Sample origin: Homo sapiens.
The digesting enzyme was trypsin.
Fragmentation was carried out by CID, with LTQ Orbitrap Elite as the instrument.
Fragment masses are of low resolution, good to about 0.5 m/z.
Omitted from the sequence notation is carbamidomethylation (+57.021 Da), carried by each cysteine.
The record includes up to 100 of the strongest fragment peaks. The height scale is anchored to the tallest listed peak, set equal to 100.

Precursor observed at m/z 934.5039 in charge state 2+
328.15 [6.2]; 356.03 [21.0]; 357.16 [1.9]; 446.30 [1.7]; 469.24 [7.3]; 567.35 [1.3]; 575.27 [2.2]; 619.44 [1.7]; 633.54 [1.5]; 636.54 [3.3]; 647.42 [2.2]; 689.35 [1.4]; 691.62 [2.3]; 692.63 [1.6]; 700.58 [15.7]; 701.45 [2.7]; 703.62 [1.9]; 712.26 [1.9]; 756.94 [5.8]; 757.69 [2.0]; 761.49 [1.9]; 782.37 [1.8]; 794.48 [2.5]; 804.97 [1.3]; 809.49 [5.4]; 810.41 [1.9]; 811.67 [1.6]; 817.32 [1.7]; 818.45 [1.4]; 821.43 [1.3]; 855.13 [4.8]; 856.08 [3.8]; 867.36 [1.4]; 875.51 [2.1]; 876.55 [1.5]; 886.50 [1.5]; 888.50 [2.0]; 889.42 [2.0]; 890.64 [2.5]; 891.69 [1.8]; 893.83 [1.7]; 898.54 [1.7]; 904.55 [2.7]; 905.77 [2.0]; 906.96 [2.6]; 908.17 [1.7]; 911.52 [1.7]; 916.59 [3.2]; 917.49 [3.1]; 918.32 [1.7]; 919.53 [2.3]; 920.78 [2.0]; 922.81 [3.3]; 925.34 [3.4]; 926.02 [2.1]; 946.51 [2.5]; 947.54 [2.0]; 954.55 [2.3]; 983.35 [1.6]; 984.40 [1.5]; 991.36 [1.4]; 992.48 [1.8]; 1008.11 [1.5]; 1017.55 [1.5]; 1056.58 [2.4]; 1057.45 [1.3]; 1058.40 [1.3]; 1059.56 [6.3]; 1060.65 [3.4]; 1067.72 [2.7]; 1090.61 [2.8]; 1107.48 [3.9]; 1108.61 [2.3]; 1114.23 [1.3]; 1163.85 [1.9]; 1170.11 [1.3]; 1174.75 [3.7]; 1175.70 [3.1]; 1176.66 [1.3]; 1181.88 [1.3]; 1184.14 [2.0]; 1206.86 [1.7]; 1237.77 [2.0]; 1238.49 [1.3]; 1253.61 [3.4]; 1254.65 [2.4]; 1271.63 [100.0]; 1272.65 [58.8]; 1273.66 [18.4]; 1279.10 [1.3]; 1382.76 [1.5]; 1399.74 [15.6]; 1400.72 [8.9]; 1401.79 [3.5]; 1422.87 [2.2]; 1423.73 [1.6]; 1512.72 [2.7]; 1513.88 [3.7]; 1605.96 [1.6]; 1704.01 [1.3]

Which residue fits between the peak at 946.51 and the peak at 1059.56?
Taking the difference yields 113.05, in agreement with leucine or isoleucine (L/I), residue mass 113.08.

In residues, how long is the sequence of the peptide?
16 amino acid residues.

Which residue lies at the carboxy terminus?
That is lysine (K).

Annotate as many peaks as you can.
y5 575.27
y7 +NW 875.51
y8 +A 946.51
y9 +I 1059.56
y10 +D 1174.75
y11 +P 1271.63
y11++ 636.54
y12 +K 1399.74
y12++ 700.58
y13 +I 1512.72
y13++ 756.94
y15++ +PV 855.13
b3 +[+27.9949]-MPV 356.03
b4 +I 469.24
b7 +KPD 809.49
b10 +IAN 1107.48
b12 +WE 1422.87
y11-H2O 1253.61
b8-H2O 904.55
b10-NH3 1090.61
a3 328.15
b3 13C 357.16
b7 13C 810.41
y9 13C 1060.65
b10 13C 1108.61
y10 13C 1175.70
y11 13C 1272.65
y12 13C 1400.72
b12 13C 1423.73

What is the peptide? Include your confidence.
[+27.9949]-MPVIKPDIANWELSVK
Reliability: 0.85

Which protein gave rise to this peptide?
Propionyl-CoA carboxylase alpha chain, mitochondrial (PCCA, P05165), residues 549 to 564.